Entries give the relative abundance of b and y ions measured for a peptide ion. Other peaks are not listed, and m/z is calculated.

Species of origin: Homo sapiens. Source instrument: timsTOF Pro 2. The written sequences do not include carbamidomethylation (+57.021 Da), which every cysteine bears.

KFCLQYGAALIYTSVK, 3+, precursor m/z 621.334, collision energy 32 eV
597.324 193 y5
677.344 193 b5
710.408 580 y6
823.492 467 y7
840.407 999 b6
894.529 338 y8
968.466 387 b8
1039.503 193 b9

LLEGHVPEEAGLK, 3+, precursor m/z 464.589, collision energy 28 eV
317.218 490 y3
388.255 398 y4
490.264 500 y9 2+
517.298 389 y5
550.298 500 b5
583.296 601 y11 2+
639.838 999 y12 2+
646.341 647 y6
743.393 481 y7
842.462 370 y8

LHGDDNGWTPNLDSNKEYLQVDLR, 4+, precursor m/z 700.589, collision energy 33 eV
288.203 624 y2
308.172 575 b3
403.230 437 y3
538.226 999 b5
630.357 300 y5
652.269 387 b6
709.290 137 b7
895.369 175 b8
902.465 824 y15 2+
906.504 737 y7
952.989 912 y16 2+
1035.547 287 y8